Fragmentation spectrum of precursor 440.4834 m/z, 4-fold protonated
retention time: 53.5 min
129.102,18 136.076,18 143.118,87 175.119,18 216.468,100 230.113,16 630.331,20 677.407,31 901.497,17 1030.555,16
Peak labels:
- 143.118: a2+
- 677.407: y5+
- 630.331: y10++
- 175.119: y1+
- 901.497: y7+
- 1030.555: y8+
- 230.113: internal TQ
Candidates:
  GLTDLTQESHNFIKR - high, 90%
Molecular formula: C76H123N23O25
Calculated mass: 1757.9060 Da
Error: -0.9 ppm
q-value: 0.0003
Precursor neutral mass: 1757.904 Da

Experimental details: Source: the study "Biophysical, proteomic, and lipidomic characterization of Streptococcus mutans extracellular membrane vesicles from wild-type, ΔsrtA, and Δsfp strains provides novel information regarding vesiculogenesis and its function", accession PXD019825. The analysed material came from Streptococcus mutans serotype C. Sample details: material: cytoplasmic membrane; medium: Terleckyj defined medium; genotype: sfp deletion. Peptides were produced with trypsin as the protease. Instrument of acquisition: Q Exactive HF.